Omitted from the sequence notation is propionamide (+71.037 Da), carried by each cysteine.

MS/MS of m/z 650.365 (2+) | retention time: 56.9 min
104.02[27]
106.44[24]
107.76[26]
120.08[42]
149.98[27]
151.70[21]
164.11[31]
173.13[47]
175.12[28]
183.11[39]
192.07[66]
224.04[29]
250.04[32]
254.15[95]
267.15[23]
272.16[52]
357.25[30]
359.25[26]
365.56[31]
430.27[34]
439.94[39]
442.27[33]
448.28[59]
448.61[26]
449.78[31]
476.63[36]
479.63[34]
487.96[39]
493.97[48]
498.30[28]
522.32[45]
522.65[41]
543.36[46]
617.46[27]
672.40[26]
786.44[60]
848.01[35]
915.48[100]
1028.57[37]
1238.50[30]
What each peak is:
ion	m/z
a2	173.13
y1	175.12
b2-H2O	183.11
b3-H2O	254.15
b3	272.16
y3	359.25
y4	430.27
y5	543.36
y6	672.40
y7	786.44
y8	915.48
y9	1028.57
Assignment: ISALENELAALR, 0.99
Modifications: none | Molecular formula: C56H98N16O19 | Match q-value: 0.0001

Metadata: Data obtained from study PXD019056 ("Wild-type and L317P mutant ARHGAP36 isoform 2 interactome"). This sample is of Mus musculus origin. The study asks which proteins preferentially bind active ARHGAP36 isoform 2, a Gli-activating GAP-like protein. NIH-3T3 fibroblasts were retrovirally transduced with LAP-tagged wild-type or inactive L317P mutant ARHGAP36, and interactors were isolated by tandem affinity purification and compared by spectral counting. Conditions of this sample: strain: NIH-3T3; material: fibroblast cells; treatment: retroviral transduction of ARHGAP36-LAP; time: 24 hours after transduction; medium: DMEM with 10% calf serum; extract: LAP tandem affinity purification (anti-GFP and S-protein beads), on-bead digest. Proteolytic enzyme: trypsin.